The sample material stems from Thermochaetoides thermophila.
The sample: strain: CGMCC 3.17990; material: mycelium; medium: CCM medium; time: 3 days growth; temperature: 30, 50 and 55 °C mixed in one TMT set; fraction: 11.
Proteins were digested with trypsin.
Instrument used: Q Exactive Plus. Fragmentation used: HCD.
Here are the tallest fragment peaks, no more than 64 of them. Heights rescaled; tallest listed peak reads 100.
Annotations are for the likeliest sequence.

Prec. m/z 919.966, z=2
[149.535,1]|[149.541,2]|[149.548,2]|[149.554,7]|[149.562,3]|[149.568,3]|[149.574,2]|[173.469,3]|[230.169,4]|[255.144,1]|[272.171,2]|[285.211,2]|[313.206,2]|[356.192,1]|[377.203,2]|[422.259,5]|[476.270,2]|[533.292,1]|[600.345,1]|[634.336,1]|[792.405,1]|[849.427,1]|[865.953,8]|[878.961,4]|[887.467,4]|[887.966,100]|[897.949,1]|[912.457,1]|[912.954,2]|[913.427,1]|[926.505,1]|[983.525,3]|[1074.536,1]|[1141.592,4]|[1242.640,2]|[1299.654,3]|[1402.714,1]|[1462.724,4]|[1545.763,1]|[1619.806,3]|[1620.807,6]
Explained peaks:
887.966 p-CH4SO++
1462.724 y15+
1141.592 y12+
230.169 whole tag
1299.654 y14+
983.525 y10+
377.203 b1+
272.171 y2+
476.270 b2-CH4SO+
1242.640 y13+
255.144 y2-NH3+
1402.714 b13-CH4SO+
926.505 y9+
356.192 y3-NH3+
849.427 b7-CH4SO+
600.345 y6+
634.336 b4-CH4SO+
792.405 b6-CH4SO+
913.427 b7+
533.292 b3-CH4SO+
1074.536 b9-CH4SO+
Top candidate: [TMT6plex]-M[Oxidation]YGTGTGPQTGAVTPR (0.90)
PTMs: a TMT 6/10/11-plex tag on the N-terminus and oxidation on M1; Elemental formula: C75[13C]4H128N21[15N]O26S; Intensity explained: 69%; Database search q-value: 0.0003; Protein: Fatty acid synthase subunit beta (CTHT_0037750, G0S867); Residues: 1-16; Organism: Chaetomium thermophilum; Order not shown by the fragments: G5-T6, P8-T10, G11-T14, P15-R16